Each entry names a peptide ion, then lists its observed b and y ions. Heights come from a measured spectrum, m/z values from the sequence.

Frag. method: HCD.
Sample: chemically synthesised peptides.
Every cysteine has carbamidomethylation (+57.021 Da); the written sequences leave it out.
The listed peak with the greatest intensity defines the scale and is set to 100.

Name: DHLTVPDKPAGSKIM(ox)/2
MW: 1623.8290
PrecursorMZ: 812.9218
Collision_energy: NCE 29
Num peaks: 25
166.05 5 y1
253.09 70 b2
279.14 11 y2
366.18 59 b3
407.23 3 y3
467.22 40 b4
494.26 3 y4
530.28 8 y10++
551.29 3 y5
566.29 36 b5
673.86 13 b13++
686.88 13 y13++
719.38 24 y7
730.40 24 b14++
755.41 21 y14++
778.37 5 b7
847.47 14 y8
906.47 3 b8
962.50 3 y9
1059.55 100 y10
1074.56 2 b10
1158.62 14 y11
1259.67 19 y12
1346.71 3 b13
1372.75 5 y13

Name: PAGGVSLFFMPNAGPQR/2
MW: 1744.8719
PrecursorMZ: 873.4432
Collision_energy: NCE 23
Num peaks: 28
169.10 5 b2
175.12 5 y1
226.12 3 b3
283.14 11 b4
382.21 50 b5
400.23 6 y3
457.25 13 y4
469.24 15 b6
528.29 5 y5
582.32 29 b7
642.33 4 y6
729.39 32 b8
739.38 100 y7
789.40 9 y15++
824.92 3 y16++
870.43 52 y8
876.46 28 b9
1007.50 42 b10
1017.49 58 y9
1164.56 64 y10
1218.60 1 b12
1277.65 14 y11
1289.63 5 b13
1346.66 4 b14
1364.68 41 y12
1463.75 3 y13
1571.77 1 b16
1577.79 3 y15

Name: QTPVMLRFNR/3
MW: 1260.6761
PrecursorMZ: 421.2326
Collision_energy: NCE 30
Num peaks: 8
175.12 5 y1
230.11 2 b2
353.21 3 y5++
418.73 23 y6++
436.23 3 y3
468.27 24 y7++
516.79 100 y8++
567.32 4 y9++

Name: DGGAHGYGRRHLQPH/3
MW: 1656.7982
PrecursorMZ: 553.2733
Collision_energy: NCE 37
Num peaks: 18
156.08 54 y1
173.06 22 b2
230.08 52 b3
253.13 72 y2
301.11 8 b4
381.19 5 y3
438.17 8 b5
514.24 11 b10++
582.31 14 y9++
582.77 6 b11++
610.82 100 y10++
639.32 11 b12++
679.35 63 y11++
703.35 54 b13++
714.87 15 y12++
743.38 30 y13++
751.87 10 b14++
771.89 9 y14++

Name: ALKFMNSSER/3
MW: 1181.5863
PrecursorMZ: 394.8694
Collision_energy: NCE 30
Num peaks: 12
175.12 100 y1
185.13 31 b2
304.16 40 y2
313.22 6 b3
391.19 61 y3
460.29 25 b4
478.23 88 y4
499.74 37 y8++
591.33 6 b5
592.27 48 y5
723.31 59 y6
870.38 98 y7

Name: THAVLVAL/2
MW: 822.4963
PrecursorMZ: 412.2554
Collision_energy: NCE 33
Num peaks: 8
132.10 94 y1
203.14 51 y2
239.11 44 b2
310.15 74 b3
409.22 91 b4
522.30 100 b5
621.37 33 b6
692.41 5 b7

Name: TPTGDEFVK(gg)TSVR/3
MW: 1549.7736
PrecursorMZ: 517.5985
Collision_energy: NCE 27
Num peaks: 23
175.12 10 y1
199.11 17 b2
231.64 2 y4++
274.19 6 y2
300.16 3 b3
352.71 38 y5++
361.22 26 y3
402.24 17 y6++
462.27 100 y4
472.20 7 b5
475.77 5 y7++
540.30 2 y8++
545.26 6 b9++
597.81 3 y9++
601.25 23 b6
626.32 5 y10++
676.84 22 y11++
704.40 77 y5
725.37 15 y12++
748.31 35 b7
803.47 16 y6
847.38 22 b8
950.54 5 y7

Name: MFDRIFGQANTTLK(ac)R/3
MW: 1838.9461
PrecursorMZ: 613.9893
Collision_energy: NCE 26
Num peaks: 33
175.12 17 y1
279.12 13 b2
280.18 7 y4++
330.71 6 y5++
345.22 21 y2
387.73 8 y6++
394.14 2 b3
405.70 3 b6++
423.25 6 y7++
434.21 6 b7++
458.31 55 y3
487.27 2 y8++
498.24 54 b8++
515.79 2 y9++
533.76 24 b9++
550.24 13 b4
559.36 100 y4
589.32 3 y10++
590.78 11 b10++
641.31 26 b11++
660.40 90 y5
663.33 32 b5
723.91 7 y12++
774.45 99 y6
781.43 60 y13++
810.40 53 b6
845.48 50 y7
854.96 75 y14++
867.42 40 b7
995.48 72 b8
1030.56 11 y9
1066.51 50 b9
1180.56 16 b10

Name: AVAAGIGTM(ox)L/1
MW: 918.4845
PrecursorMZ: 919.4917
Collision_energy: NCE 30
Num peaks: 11
242.15 43 b3
279.14 100 y2
313.19 38 b4
370.21 94 b5
380.18 33 y3
437.21 35 y4
483.29 25 b6
550.29 33 y5
607.31 35 y6
678.35 23 y7
749.39 15 y8

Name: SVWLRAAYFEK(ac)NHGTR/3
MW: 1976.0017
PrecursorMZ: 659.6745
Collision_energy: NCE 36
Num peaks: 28
175.12 18 y1
187.11 12 b2
235.63 17 y4++
276.17 6 y2
292.65 7 y5++
333.19 35 y3
373.19 3 b3
377.70 9 y6++
470.25 33 y4
515.76 7 y8++
584.29 40 y5
597.29 2 y9++
642.37 2 b5
713.41 7 b6
746.38 7 y12++
754.40 38 y6
784.45 29 b7
802.92 25 y13++
883.44 32 y7
895.96 100 y14++
945.49 3 y15++
947.51 33 b8
1030.51 20 y8
1094.58 9 b9
1193.57 7 y9
1223.62 19 b10
1335.64 6 y11
1507.77 7 b12

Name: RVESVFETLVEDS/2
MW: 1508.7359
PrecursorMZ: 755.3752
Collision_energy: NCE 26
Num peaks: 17
106.05 18 y1
221.08 33 y2
350.12 39 y3
385.22 6 b3
449.19 16 y4
474.74 60 b8++
531.28 43 b9++
562.27 7 y5
571.32 27 b5
580.82 34 b10++
663.32 7 y6
718.39 26 b6
847.43 32 b7
948.48 54 b8
1061.56 100 b9
1160.63 79 b10
1289.67 23 b11